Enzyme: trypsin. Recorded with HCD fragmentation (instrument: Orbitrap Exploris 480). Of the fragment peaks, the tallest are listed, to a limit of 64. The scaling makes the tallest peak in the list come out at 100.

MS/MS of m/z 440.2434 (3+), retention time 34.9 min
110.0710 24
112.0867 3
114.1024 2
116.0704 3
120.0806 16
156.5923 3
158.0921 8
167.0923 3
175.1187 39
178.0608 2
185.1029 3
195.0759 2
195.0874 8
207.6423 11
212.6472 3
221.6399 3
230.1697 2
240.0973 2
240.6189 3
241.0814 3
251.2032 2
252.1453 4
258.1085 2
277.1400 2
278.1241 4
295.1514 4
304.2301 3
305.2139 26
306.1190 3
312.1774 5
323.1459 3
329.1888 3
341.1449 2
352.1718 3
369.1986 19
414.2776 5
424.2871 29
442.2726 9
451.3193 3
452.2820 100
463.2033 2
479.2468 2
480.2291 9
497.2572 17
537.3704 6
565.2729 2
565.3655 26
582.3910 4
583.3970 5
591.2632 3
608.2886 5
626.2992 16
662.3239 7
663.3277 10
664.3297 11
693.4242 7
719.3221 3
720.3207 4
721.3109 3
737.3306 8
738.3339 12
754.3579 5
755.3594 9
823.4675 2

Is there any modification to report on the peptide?
Yes. Modification(s): a TMTpro tag on the N-terminus.

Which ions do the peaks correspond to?
y1 175.1187 | y2 312.1774 | y2^2+ 156.5923 | y3 369.1986 | y3^2+ 185.1029 | y4 497.2572 | y5 626.2992 | y6 754.3579 | b1 452.2820 | b2 565.3655 | b3 693.4242 | y1-NH3 158.0921 | y2-NH3 295.1514 | y3-NH3 352.1718 | y4-H2O 479.2468 | y4-NH3 480.2291 | y4-NH3^2+ 240.6189 | y5-H2O 608.2886 | y6-NH3 737.3306 | a1 424.2871 | a2 537.3704 | int. GH-CO 167.0923 | int. GH 195.0874 | int. QE-H2O 240.0973 | int. QE 258.1085 | int. QGH 323.1459 | immonium H 110.0710 | immonium R-NH3 112.0867 | immonium F 120.0806 | tag ion 305.2139

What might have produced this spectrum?
[+304.2071]-FLQEQGHR 0.99

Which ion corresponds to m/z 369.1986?
The peak at m/z 369.1986 comes from y3, that is, the last 3 residues (GHR), charge 1+.